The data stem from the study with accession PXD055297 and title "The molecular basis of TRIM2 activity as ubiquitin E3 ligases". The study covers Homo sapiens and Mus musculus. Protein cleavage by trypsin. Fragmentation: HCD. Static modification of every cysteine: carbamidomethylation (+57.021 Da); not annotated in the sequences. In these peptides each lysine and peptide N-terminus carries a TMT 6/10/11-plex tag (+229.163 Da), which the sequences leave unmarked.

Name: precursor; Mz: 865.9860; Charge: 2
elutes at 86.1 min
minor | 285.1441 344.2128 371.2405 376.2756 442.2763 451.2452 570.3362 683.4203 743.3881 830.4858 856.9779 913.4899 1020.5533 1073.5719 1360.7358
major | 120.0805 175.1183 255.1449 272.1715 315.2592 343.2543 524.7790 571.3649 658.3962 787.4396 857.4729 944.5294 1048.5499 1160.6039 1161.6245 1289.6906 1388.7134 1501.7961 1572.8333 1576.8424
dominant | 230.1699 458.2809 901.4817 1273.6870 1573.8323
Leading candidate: LDLSENFLQAVPR
Estimated confidence: confident
Also possible: none
PTMs: only the fixed ones
Monoisotopic mass: 1729.9566 Da
Explained intensity: 80%
Protein match: Slit homolog 1 protein (Slit1, Q80TR4)
Protein positions: 138-150
Organism: Mus musculus
Order not fixed by the main ion series: none
Assigned peaks: 120.0805: imm F, 175.1183: y1, 230.1699: tag ion, 255.1449: y2-NH3, 272.1715: y2, 315.2592: a1, 343.2543: b1, 371.2405: y3, 442.2763: y4, 458.2809: b2, 570.3362: y5, 571.3649: b3, 658.3962: b4, 683.4203: y6, 787.4396: b5, 830.4858: y7, 856.9779: parent-H2O^2+, 857.4729: parent-NH3^2+, 901.4817: b6, 944.5294: y8, 1020.5533: a7, 1048.5499: b7, 1073.5719: y9, 1160.6039: y10, 1161.6245: b8, 1273.6870: y11, 1289.6906: b9, 1360.7358: b10, 1388.7134: y12